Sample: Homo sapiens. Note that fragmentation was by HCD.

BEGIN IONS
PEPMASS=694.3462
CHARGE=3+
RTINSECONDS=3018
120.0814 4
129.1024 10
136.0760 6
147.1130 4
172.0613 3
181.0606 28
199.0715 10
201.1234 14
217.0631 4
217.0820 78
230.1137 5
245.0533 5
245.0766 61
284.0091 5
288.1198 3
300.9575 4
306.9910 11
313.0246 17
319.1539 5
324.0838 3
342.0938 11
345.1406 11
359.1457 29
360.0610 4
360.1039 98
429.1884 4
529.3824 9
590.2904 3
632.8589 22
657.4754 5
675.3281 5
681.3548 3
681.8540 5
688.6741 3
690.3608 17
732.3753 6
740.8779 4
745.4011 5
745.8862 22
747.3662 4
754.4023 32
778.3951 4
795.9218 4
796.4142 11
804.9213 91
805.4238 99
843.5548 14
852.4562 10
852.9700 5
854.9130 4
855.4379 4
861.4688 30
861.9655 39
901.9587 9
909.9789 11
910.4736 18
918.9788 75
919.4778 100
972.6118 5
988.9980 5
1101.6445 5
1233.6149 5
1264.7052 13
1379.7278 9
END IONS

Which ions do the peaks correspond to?
529.3824 y4, 657.4754 y5 +K, 843.5548 y6 +W, 972.6118 y7 +E, 1101.6445 y8 +E, 1264.7052 y9 +Y, 632.8589 y9(2+), 1379.7278 y10 +D, 690.3608 y10(2+), 754.4023 y11(2+) +Q, 804.9213 y12(2+) +T, 861.4688 y13(2+) +L, 918.9788 y14(2+) +D, 245.0766 b2 +DE, 360.1039 b3 +D, 681.3548 y10-18(2+), 681.8540 y10-17(2+), 745.4011 y11-18(2+), 745.8862 y11-17(2+), 795.9218 y12-18(2+), 796.4142 y12-17(2+), 852.4562 y13-18(2+), 909.9789 y14-18(2+), 910.4736 y14-17(2+), 342.0938 b3-18, 217.0820 a2, 688.6741 precursor-17(3+), 230.1137 TQ internal, 345.1406 TQD internal, 136.0760 immonium Y, 805.4238 y12(2+) isotope, 861.9655 y13(2+) isotope, 919.4778 y14(2+) isotope

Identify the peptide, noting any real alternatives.
DEDLTQDYEEWKRKIL [0.99]

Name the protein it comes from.
Origin recognition complex subunit 6 (ORC6, Q9Y5N6), residues 225 to 240.

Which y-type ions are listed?
y4, y5, y6, y7, y8, y9, y10, y11, y12, y13 and y14.